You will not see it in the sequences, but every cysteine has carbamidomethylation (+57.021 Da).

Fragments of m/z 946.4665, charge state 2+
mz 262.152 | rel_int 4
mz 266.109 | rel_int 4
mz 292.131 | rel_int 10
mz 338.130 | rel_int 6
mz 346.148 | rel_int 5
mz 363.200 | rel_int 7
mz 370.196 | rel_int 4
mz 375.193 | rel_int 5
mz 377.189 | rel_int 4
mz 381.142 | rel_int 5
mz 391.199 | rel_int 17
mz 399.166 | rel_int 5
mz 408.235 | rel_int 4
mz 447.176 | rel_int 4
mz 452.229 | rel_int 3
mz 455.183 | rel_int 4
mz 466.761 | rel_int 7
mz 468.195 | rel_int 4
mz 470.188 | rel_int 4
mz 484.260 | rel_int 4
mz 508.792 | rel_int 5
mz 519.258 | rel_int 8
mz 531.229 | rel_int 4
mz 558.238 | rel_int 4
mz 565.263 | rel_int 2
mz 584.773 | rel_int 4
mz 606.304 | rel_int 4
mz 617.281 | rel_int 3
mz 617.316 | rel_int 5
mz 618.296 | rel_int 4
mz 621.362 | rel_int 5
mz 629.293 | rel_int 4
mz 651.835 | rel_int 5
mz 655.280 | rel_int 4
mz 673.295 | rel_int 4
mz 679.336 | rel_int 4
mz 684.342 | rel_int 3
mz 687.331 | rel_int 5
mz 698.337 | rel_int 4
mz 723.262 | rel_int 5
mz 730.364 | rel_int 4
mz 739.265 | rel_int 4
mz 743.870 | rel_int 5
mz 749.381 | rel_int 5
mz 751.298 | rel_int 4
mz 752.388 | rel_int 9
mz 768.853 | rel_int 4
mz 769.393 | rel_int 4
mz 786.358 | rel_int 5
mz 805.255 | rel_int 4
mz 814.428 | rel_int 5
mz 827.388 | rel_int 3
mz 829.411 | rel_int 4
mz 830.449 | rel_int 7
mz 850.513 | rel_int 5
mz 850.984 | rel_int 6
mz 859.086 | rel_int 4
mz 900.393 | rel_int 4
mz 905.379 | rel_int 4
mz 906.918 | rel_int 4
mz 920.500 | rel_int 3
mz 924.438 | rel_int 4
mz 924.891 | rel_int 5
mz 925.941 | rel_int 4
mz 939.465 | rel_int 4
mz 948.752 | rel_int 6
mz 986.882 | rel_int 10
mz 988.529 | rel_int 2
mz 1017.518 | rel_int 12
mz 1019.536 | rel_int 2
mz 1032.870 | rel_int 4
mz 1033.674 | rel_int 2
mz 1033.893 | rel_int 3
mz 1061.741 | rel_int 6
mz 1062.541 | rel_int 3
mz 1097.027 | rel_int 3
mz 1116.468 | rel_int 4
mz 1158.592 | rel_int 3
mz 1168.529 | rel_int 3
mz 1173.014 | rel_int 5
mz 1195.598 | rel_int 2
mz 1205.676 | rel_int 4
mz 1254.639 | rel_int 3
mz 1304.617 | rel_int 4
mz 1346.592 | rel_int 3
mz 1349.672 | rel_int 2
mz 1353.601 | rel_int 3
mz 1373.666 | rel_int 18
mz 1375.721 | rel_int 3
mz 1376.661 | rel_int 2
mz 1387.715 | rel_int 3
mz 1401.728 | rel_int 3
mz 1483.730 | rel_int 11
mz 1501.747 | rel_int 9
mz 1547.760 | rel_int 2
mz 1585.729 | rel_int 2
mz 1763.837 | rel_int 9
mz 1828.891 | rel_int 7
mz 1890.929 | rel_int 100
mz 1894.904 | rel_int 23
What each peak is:
262.152 → y2 +SR
617.281 → y5 +EEP
730.364 → y6 +L
1017.518 → y9 +STV
1373.666 → y12 +PCV
687.331 → y12^2+
1501.747 → y13 +Q
829.411 → y15^2+ +GV
292.131 → b3 +SFG
391.199 → b4 +V
519.258 → b5 +Q
1483.730 → y13-H2O
363.200 → a4
Putative peptide: SFGVQPCVSTVLEEPSR (near certain, 99%)
Elemental formula: C81H130N22O28S | Theoretical neutral mass: 1890.9146 Da | Mass error: +2.1 ppm | Share of listed intensity explained: 19% | Protein's organism: Mus musculus | Measured neutral mass: 1890.918 Da | Order not shown by the fragments: S1-F2, P6-V8, S9-V11, E13-P15, S16-R17

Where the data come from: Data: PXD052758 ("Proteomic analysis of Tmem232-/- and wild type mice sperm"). The sample was prepared from Mus musculus. Experimental condition: material: sperm from caudal epididymis; time: 8 weeks old; multiplexed genotypes: Tmem232 knockout and wild type. The protease used was trypsin. MS instrument: timsTOF Pro. The software merged each recognised isotope cluster into one peak at charge 1.